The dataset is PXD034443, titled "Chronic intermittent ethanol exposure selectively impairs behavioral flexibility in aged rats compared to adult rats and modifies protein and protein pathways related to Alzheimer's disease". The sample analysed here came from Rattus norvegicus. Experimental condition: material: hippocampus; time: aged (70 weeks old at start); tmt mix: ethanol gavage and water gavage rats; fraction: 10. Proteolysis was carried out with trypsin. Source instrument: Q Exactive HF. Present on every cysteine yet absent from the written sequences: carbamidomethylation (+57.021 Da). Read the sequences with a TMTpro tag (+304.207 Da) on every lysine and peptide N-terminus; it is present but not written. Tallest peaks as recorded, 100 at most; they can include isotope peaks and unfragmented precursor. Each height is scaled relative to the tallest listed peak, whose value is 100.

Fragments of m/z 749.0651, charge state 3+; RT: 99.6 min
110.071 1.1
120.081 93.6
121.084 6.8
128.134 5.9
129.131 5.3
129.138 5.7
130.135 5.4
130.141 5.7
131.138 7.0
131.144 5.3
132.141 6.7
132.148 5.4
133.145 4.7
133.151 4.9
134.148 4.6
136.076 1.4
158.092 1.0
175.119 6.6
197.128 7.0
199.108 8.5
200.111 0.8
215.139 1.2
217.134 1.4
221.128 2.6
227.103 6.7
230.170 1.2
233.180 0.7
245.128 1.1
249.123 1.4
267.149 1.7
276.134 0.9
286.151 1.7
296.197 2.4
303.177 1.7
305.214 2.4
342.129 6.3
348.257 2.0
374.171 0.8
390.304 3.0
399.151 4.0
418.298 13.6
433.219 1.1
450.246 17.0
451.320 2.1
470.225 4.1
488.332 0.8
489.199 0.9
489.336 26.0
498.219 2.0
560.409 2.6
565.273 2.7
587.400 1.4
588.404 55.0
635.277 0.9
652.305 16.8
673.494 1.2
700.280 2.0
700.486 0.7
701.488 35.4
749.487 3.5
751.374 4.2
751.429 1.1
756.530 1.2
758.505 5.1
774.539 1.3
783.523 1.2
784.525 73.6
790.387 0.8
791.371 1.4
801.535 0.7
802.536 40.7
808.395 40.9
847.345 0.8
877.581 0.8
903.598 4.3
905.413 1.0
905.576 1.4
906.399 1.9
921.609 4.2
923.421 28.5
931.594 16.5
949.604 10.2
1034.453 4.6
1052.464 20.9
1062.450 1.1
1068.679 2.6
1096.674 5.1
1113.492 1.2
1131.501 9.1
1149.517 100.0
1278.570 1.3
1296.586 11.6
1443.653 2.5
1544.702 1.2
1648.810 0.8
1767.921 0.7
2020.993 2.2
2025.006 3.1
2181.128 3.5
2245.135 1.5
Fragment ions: 175.119: y1 +R; 303.177: y2 +Q; 450.246: y3 +F; 565.273: y4 +D; 652.305: y5 +S; 751.374: y6 +V; 808.395: y7 +G; 923.421: y8 +N[+0.9840]; 1052.464: y9 +E; 1149.517: y10 +P; 1296.586: y11 +F; 1443.653: y12 +F; 1544.702: y13 +T; 418.298: b1 +I; 489.336: b2 +A; 588.404: b3 +V; 701.488: b4 +L; 802.536: b5 +T; 949.604: b6 +F; 1096.674: b7 +F; 158.092: y1-NH3; 286.151: y2-NH3; 433.219: y3-NH3; 635.277: y5-NH3; 790.387: y7-H2O; 791.371: y7-NH3; 905.413: y8-H2O; 906.399: y8-NH3; 1034.453: y9-H2O; 1131.501: y10-H2O; 1278.570: y11-H2O; 784.525: b5-H2O; 931.594: b6-H2O; 390.304: a1; 560.409: a3; 673.494: a4; 774.539: a5; 921.609: a6; 1068.679: a7; 197.128: internal LT-H2O; 199.108: internal PE-CO; 215.139: internal LT; 217.134: internal FP-CO; 221.128: internal TF-CO; 227.103: internal PE; 245.128: internal FP; 249.123: internal TF; 276.134: internal FQ; 342.129: internal PEN[+0.9840]; 374.171: internal FPE; 399.151: internal PEN[+0.9840]G; 489.199: internal FPEN[+0.9840]; 498.219: internal PEN[+0.9840]GV; 120.081: immonium F; 305.214: tag ion; 128.134: reporter; 129.131: reporter; 129.138: reporter; 130.135: reporter; 130.141: reporter; 131.138: reporter; 131.144: reporter; 132.141: reporter; 132.148: reporter; 133.145: reporter; 133.151: reporter; 134.148: reporter; 121.084: immonium F isotope; 200.111: internal PE-CO isotope
Best hit: IAVLTFFPEN[+0.9840]GVSDFQR
Match confidence: firm
Mods: deamidation on N10
Formula: C98[13C]7H158N22[15N]2O30
Error: -0.7 ppm
Backbone bonds with an ion: 16 of 16
From protein: Threonine synthase-like 1 (Thnsl1, E9PTK4)
Position in protein: 401-417